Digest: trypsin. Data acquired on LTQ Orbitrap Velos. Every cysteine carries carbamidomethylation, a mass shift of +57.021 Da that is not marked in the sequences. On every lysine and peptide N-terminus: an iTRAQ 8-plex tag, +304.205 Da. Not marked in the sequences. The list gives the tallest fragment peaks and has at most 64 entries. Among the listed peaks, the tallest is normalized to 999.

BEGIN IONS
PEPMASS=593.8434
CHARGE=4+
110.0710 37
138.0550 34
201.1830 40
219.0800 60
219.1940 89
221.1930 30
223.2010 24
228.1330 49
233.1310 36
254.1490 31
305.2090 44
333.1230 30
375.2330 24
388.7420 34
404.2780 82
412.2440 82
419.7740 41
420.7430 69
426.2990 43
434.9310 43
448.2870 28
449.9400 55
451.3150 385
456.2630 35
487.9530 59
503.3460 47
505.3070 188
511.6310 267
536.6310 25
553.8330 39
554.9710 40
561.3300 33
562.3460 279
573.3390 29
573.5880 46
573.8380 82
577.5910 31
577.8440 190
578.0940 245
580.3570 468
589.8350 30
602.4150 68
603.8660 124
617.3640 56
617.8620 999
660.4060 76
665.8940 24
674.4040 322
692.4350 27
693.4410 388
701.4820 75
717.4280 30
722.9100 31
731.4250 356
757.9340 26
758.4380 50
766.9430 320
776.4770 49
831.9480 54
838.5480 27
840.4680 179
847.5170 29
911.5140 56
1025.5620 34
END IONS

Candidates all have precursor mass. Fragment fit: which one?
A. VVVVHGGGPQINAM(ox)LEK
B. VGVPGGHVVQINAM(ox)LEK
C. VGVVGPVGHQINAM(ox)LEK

VVVVHGGGPQINAM(ox)LEK, option A. The b and y ions that match come to 21 for A, 14 for B and 14 for C.

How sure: 99%
Peak identities: y1+ 451.3150, y2+ 580.3570, y3+ 693.4410, y4+ 840.4680, y4++ 420.7430, y5+ 911.5140, y5++ 456.2630, y6+ 1025.5620, b1+ 404.2780, b2+ 503.3460, b3+ 602.4150, b4+ 701.4820, b5+ 838.5480, b5++ 419.7740, b6++ 448.2870, b8++ 505.3070, b9++ 553.8330, b10++ 617.8620, b11++ 674.4040, b12++ 731.4250, b13++ 766.9430, y2-H2O+ 562.3460, y4-CH4SO+ 776.4770, y4-CH4SO++ 388.7420, y5-CH4SO+ 847.5170, b11-NH3++ 665.8940, b12-NH3++ 722.9100, b13-H2O++ 757.9340, b13-NH3++ 758.4380, b14-NH3++ 831.9480, parent-CH4SO++++ 577.8440, AM(ox) internal 219.0800, IN internal 228.1330, NAM(ox) internal 333.1230, immonium H 110.0710, tag ion 305.2090, parent-CH4SO++++ M+1 578.0940